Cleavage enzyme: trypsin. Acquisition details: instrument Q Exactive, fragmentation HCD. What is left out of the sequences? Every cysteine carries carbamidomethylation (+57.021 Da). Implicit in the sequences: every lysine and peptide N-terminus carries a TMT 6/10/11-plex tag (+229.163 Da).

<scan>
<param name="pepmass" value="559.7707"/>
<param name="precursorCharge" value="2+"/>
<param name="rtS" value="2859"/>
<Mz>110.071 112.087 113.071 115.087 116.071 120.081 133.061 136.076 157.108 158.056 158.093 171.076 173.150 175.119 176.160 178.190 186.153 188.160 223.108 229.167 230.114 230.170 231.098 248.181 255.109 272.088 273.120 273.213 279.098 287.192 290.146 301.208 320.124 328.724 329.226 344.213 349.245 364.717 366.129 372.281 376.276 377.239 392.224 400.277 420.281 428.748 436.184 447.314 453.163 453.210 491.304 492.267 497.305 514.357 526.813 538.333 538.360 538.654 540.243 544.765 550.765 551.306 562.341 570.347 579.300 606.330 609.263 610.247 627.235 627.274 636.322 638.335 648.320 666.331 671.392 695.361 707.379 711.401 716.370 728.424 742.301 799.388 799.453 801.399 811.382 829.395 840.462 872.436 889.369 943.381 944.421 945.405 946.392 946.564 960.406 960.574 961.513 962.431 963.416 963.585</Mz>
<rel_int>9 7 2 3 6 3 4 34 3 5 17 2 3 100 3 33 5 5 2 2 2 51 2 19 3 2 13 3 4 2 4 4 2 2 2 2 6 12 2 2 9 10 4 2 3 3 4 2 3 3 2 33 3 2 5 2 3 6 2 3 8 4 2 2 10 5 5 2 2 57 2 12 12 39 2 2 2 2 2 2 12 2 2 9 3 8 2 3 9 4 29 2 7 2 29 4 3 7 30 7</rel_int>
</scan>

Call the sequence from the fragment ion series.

The precursor at m/z 559.7707, charge 2+, has a neutral mass of 1117.527 Da.

Stepping through the y ions from the C-terminus, beginning from water plus a proton (19.018):
y1 175.119: +156.101 = R
y2 290.146: +115.027 = D
y3 453.210: +163.064 = Y
y4 540.243: +87.033 = S
y5 627.274: +87.031 = S
y6 742.301: +115.027 = D
Delta (MH+ - last y): 376.23 = F with the terminal +229.16

For the b series, read from the N-terminus and start from a proton (1.007):
b1 377.239: +376.232 = F with the terminal +229.16
b2 492.267: +115.028 = D
b3 579.300: +87.033 = S
b4 666.331: +87.031 = S
b5 829.395: +163.064 = Y
b6 944.421: +115.026 = D
(MH+ - H2O) less the final b ion: 156.10 = R

The sequence assigned to this spectrum is FDSSYDR, and its computed mass is 1117.524 Da.

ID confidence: very strong
Peak assignments: y1 = 175.119; y2 = 290.146; y3 = 453.210; y4 = 540.243; y5 = 627.274; y6 = 742.301; b1 = 377.239; b2 = 492.267; b3 = 579.300; b4 = 666.331; b5 = 829.395; b6 = 944.421; y1-H2O = 157.108; y1-NH3 = 158.093; y2-NH3 = 273.120; y3-NH3 = 436.184; y5-H2O = 609.263; y5-NH3 = 610.247; b4-H2O = 648.320; b5-H2O = 811.382; a1 = 349.245; a3 = 551.306; a4 = 638.335; a5 = 801.399; precursor-H2O^2 = 550.765; YD internal = 279.098; SYD internal = 366.129; DSSY internal = 453.163; R-NH3 immonium = 112.087; F immonium = 120.081; Y immonium = 136.076; intact tag = 230.170